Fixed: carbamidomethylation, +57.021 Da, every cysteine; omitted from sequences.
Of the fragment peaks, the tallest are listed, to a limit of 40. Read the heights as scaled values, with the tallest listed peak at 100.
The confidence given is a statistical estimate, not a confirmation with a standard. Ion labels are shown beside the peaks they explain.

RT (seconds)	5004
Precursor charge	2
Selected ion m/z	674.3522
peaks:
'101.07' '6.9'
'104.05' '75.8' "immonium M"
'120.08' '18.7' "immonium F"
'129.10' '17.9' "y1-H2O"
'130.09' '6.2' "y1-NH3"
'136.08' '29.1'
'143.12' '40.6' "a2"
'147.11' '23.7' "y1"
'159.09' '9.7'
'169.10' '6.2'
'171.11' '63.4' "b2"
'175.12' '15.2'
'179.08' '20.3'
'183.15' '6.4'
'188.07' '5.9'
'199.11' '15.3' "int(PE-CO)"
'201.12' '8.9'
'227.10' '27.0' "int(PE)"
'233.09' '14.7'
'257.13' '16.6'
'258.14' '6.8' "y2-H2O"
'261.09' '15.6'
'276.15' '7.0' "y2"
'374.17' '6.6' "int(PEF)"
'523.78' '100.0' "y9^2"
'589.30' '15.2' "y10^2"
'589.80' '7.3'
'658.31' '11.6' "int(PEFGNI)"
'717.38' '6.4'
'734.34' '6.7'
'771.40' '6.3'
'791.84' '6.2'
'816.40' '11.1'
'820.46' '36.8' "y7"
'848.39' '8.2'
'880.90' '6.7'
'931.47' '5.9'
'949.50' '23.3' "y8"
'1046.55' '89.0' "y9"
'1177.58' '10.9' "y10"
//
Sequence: AVMPEFGNILEK
Conf.: confident
Modifications: none
Calculated monoisotopic mass: 1346.6904 Da
Precursor error: -0.4 ppm
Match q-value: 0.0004
Protein match: U1-type domain-containing protein (AXG93_2508s1100, A0A176WDE9)
Taxon: Marchantia polymorpha
Observed mass: 1346.690 Da

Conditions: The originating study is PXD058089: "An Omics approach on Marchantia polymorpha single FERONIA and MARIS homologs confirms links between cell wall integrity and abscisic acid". Sample species: Marchantia polymorpha. The sample: run type: fraction series; material: thallus with rhizoids; pooled conditions: Tak-1, Tak-2, Mpfer-1, Mpmri-1; extract: strong cation exchange fractionation; fraction: SCX fraction 5. Proteins were proteolysed with trypsin. MS2 spectra: HCD, acquired on Q Exactive Plus.